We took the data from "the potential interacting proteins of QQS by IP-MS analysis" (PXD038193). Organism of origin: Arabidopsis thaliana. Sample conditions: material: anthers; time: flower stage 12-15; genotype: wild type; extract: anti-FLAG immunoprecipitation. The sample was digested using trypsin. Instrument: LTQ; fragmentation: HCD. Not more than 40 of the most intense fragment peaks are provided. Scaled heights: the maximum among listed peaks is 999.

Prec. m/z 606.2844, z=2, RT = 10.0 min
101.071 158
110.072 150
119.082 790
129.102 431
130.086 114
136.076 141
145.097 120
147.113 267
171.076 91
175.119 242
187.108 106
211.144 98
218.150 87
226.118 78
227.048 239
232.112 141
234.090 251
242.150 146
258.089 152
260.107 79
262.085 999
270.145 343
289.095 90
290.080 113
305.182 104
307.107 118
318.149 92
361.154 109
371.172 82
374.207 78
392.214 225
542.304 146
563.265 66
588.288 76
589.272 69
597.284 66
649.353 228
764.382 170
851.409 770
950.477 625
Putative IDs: {"TC[Carbamidomethyl]VSDGSISSAK": "99%"}
Modified residues: carbamidomethylation on C2; Chemical formula: C47H82N14O21S; Theoretical neutral mass: 1210.5500 Da; Precursor error: +3.5 ppm; Explained intensity: 57%; Backbone bonds with an ion: 8 of 11; Protein match: Probable histone-arginine methyltransferase 1.4 (PRMT14, A3KPF2); Observed mass: 1210.554 Da; Peptide ends: one end was not made by the enzyme; Order not fixed by the main ion series: T1-C2, G6-I8
Peak annotations: 129.10 = y1-H2O | 130.09 = y1-NH3 | 147.11 = y1 | 187.11 = VS internal | 218.15 = y2 | 232.11 = C[Carbamidomethyl]V-CO internal | 234.09 = a2 | 260.11 = C[Carbamidomethyl]V internal | 262.09 = b2 | 305.18 = y3 | 361.15 = b3 | 374.21 = y4-H2O | 392.21 = y4 | 649.35 = y7 | 764.38 = y8 | 851.41 = y9 | 950.48 = y10